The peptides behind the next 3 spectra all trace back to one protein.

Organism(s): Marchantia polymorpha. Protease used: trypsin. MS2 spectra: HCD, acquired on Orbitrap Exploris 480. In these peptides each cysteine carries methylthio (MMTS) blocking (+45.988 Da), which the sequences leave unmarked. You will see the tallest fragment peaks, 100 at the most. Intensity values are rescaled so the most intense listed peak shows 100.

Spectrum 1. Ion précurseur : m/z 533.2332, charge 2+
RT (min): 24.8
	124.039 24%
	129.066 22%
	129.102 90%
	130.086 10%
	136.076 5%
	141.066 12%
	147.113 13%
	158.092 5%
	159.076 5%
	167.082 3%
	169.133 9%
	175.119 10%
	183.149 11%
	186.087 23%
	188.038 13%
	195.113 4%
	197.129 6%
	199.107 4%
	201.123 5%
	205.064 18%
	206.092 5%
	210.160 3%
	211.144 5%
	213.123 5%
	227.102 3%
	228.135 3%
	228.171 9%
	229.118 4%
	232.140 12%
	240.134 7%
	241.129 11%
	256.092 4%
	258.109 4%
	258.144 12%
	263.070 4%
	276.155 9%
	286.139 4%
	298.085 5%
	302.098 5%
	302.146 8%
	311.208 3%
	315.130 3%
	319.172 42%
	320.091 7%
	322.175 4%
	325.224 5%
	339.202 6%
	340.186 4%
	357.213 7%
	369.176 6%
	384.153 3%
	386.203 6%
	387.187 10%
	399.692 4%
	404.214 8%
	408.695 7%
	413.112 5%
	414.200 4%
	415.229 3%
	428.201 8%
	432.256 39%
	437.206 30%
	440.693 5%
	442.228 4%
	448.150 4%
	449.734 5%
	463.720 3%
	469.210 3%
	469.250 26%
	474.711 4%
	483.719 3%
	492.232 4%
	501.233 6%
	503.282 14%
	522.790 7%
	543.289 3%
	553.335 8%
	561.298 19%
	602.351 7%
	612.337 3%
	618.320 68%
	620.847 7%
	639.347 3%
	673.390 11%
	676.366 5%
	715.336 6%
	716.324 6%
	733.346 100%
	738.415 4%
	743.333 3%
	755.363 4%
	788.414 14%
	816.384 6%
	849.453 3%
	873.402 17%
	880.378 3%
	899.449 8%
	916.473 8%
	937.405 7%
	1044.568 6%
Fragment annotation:
* 175.12 = y1 +R
* 232.14 = y2 +G
* 319.17 = y3 +S
* 432.26 = y4 +I
* 561.30 = y5 +E
* 618.32 = y6 +G
* 733.35 = y7 +N(deam)
* 880.38 = y8 +M(ox)
* 440.69 = y8 2+
* 937.41 = y9 +G
* 469.21 = y9 2+
* 129.07 = b2 +GA
* 186.09 = b3 +G
* 448.15 = b5 +M(ox)N(deam)
* 302.15 = y3-NH3
* 415.23 = y4-NH3
* 543.29 = y5-H2O
* 715.34 = y7-H2O
* 716.32 = y7-NH3
* 816.38 = y8-CH4SO
* 408.70 = y8-CH4SO 2+
* 873.40 = y9-CH4SO
* 437.21 = y9-CH4SO 2+
* 384.15 = b5-CH4SO
* 158.09 = a3
* 501.23 = prec-CH4SO 2+
* 240.13 = ISG-H2O internal
* 258.14 = ISG internal
* 302.10 = N(deam)GE internal
* 320.09 = GM(ox)N(deam) internal
* 387.19 = GEIS internal
Interpretation: GAGM(ox)N(deam)GEISGR, probability 99%

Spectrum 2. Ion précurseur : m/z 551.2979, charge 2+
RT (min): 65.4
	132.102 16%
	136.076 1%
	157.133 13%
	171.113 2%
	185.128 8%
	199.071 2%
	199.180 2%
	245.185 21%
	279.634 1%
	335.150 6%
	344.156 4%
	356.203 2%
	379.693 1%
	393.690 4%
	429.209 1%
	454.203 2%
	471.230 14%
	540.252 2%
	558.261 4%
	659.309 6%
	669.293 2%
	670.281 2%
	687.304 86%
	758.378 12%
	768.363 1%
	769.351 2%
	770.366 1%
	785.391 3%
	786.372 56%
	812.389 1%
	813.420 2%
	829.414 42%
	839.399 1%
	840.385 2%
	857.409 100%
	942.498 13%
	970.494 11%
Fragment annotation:
* 132.10 = y1 +L
* 245.19 = y2 +L
* 356.20 = b3 +RAQ
* 471.23 = b4 +D
* 558.26 = b5 +S
* 279.63 = b5 2+
* 687.30 = b6 +E
* 344.16 = b6 2+
* 786.37 = b7 +V
* 393.69 = b7 2+
* 857.41 = b8 +A
* 429.21 = b8 2+
* 970.49 = b9 +L
* 454.20 = b4-NH3
* 540.25 = b5-H2O
* 669.29 = b6-H2O
* 670.28 = b6-NH3
* 335.15 = b6-H2O 2+
* 768.36 = b7-H2O
* 769.35 = b7-NH3
* 839.40 = b8-H2O
* 840.39 = b8-NH3
* 659.31 = a6
* 758.38 = a7
* 829.41 = a8
* 942.50 = a9
* 157.13 = AL-CO internal
* 171.11 = VA internal
* 185.13 = AL internal
Interpretation: RAQDSEVALL, probability 99%

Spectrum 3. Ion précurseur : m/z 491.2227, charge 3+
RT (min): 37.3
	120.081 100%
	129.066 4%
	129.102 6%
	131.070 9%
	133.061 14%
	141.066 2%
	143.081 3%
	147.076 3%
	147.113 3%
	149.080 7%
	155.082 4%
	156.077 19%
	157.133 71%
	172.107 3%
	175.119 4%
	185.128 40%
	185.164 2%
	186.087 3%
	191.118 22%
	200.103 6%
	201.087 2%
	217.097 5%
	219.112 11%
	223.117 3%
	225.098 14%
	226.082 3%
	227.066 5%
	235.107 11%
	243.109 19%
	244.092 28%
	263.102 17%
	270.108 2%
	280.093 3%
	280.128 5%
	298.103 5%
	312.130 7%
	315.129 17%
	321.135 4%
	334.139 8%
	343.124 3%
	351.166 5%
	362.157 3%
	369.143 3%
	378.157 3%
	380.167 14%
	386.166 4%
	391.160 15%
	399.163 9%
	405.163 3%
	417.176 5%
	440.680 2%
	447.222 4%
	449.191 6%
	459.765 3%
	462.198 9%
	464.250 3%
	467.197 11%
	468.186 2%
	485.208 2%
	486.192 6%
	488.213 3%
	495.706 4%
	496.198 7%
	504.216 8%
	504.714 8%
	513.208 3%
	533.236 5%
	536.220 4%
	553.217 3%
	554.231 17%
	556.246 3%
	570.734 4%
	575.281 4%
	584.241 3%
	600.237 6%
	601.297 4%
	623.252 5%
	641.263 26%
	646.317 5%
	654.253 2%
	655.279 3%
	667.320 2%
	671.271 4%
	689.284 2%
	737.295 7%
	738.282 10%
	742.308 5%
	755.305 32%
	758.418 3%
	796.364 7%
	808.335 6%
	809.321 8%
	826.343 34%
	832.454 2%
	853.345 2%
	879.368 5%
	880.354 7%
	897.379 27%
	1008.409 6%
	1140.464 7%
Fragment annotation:
* 156.08 = y1 +H
* 243.11 = y2 +S
* 380.17 = y3 +H
* 467.20 = y4 +S
* 554.23 = y5 +S
* 641.26 = y6 +S
* 321.14 = y6 2+
* 755.31 = y7 +N
* 378.16 = y7 2+
* 826.34 = y8 +A
* 897.38 = y9 +A
* 449.19 = y9 2+
* 1140.46 = y11 +DQ
* 570.73 = y11 2+
* 185.13 = b2 +LA
* 447.22 = b4 +FD
* 575.28 = b5 +Q
* 646.32 = b6 +A
* 225.10 = y2-H2O
* 362.16 = y3-H2O
* 536.22 = y5-H2O
* 623.25 = y6-H2O
* 312.13 = y6-H2O 2+
* 737.30 = y7-H2O
* 738.28 = y7-NH3
* 808.34 = y8-H2O
* 809.32 = y8-NH3
* 405.16 = y8-NH3 2+
* 879.37 = y9-H2O
* 880.35 = y9-NH3
* 440.68 = y9-NH3 2+
* 1008.41 = y10-NH3
* 504.22 = y10-H2O 2+
* 504.71 = y10-NH3 2+
* 671.27 = y13-NH3 2+
* 157.13 = a2
* 143.08 = AA internal
* 172.11 = QA-CO internal
* 186.09 = AN internal
* 191.12 = AF-CO internal
* 200.10 = QA internal
* 219.11 = AF internal
* 235.11 = FD-CO internal
* 244.09 = DQ internal
* 263.10 = FD internal
* 315.13 = DQA internal
* 334.14 = AFD internal
* 386.17 = DQAA internal
* 391.16 = FDQ internal
* 399.16 = SSSH internal
* 462.20 = AFDQ internal
* 120.08 = imm. F
Interpretation: LAFDQAANSSSHSH, probability 99%

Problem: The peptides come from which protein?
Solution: dynamin GTPase (AXG93_1838s1110, A0A176WGT2).

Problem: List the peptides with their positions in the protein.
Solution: RAQDSEVALL (521-530), LAFDQAANSSSHSH (885-898), GAGMNGEISGR (910-920).

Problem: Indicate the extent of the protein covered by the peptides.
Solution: 35 of its 955 residues (4%).